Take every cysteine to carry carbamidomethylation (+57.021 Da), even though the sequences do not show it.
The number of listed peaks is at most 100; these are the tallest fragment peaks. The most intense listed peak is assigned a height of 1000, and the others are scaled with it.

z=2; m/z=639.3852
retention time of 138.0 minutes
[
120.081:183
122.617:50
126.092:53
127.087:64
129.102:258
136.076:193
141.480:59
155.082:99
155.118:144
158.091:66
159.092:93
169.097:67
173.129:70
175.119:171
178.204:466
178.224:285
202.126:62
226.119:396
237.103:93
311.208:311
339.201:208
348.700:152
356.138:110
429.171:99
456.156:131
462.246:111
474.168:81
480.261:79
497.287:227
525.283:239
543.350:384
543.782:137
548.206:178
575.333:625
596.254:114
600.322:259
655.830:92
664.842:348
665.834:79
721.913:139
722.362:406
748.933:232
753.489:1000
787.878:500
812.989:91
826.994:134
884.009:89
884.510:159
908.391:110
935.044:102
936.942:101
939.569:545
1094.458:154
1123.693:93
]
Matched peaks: y7 at 753.489; y8 at 939.569; b3 at 226.119; y5 at 543.350; a4 at 311.208; y1-18 at 129.102; b5 at 525.283; a5 at 497.287; b4 at 339.201; b2 at 155.082; y10 at 1123.693; Imm-W at 159.092; a2 at 127.087
Top candidate: GPALWPLPLSVK
Estimated probability: 90%
PTMs: none | Intensity explained: 37% | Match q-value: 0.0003 | Order not fixed by the main ion series: G1-P2, P6-L7, P8-K12

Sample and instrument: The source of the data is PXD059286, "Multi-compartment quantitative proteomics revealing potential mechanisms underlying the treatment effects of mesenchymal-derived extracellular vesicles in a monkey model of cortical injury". Source organism: Macaca mulatta. Aged female rhesus monkeys received a cortical injury to the hand area of primary motor cortex and were given intravenous vehicle (PBS) or mesenchymal stromal cell-derived extracellular vesicles; brain tissue, CSF and plasma proteomes were profiled over time. These runs are depleted plasma collected 14 days after injury, before the second infusion, from six monkeys. The sample: material: depleted plasma; health: cortical injury of primary motor cortex; time: 14 days after injury (before second infusion). Peptides were produced with trypsin as the protease. Precursors were fragmented using HCD; instrument: Orbitrap Fusion Lumos.